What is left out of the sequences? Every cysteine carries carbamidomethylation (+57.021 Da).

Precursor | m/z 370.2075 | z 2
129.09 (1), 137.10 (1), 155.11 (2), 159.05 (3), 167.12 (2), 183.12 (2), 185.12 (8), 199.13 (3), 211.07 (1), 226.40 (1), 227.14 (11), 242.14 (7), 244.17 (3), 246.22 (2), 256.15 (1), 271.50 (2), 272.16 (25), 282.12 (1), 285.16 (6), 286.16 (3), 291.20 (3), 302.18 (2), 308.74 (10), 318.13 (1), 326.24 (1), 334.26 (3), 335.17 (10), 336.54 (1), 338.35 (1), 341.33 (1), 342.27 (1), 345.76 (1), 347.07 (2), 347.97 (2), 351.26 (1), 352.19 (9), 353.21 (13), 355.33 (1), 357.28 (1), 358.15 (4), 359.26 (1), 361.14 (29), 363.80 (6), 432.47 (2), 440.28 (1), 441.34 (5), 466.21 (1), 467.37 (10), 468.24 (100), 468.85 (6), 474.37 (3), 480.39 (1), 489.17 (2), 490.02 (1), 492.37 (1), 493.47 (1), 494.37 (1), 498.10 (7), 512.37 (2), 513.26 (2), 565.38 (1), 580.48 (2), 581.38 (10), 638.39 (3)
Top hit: TGIPESK(+8.01), high, 98%
Modified residues: a heavy SILAC label on K7; Calculated monoisotopic mass: 738.4003 Da; Mass error: +0.2 ppm; Intensity explained: 60%; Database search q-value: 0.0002; From protein: Probable malate:quinone oxidoreductase 2 (mqo2, P65424); Location: 255-261; Taxon: Staphylococcus aureus
Labelled peaks:
129.09 1 ?
137.10 1 ?
155.11 2 ?
159.05 3 b2
167.12 2 ?
183.12 2 ?
185.12 8 ?
199.13 3 ?
211.07 1 ?
226.40 1 ?
227.14 11 ?
242.14 7 y2
244.17 3 a3
246.22 2 ?
256.15 1 ?
271.50 2 ?
272.16 25 b3
282.12 1 ?
285.16 6 ?
286.16 3 ?
291.20 3 y5^2
302.18 2 ?
308.74 10 ?
318.13 1 ?
326.24 1 ?
334.26 3 ?
335.17 10 ?
336.54 1 ?
338.35 1 ?
341.33 1 ?
342.27 1 ?
345.76 1 ?
347.07 2 ?
347.97 2 ?
351.26 1 ?
352.19 9 b4-NH3
353.21 13 y3-H2O
355.33 1 ?
357.28 1 ?
358.15 4 ?
359.26 1 ?
361.14 29 prec-H2O^2
363.80 6 ?
432.47 2 ?
440.28 1 ?
441.34 5 ?
466.21 1 ?
467.37 10 ?
468.24 100 y4
468.85 6 ?
474.37 3 ?
480.39 1 ?
489.17 2 ?
490.02 1 ?
492.37 1 ?
493.47 1 ?
494.37 1 ?
498.10 7 b5
512.37 2 ?
513.26 2 ?
565.38 1 ?
580.48 2 ?
581.38 10 y5
638.39 3 y6

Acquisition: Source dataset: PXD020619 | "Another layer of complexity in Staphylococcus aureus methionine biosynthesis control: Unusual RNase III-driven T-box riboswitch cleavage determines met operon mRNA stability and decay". Sample source (organism): Staphylococcus aureus subsp. aureus str. Newman. Enzyme used for proteolysis: trypsin. Peptide fragmentation: CID. Fragments were measured at unit resolution, so match them within 0.5 m/z.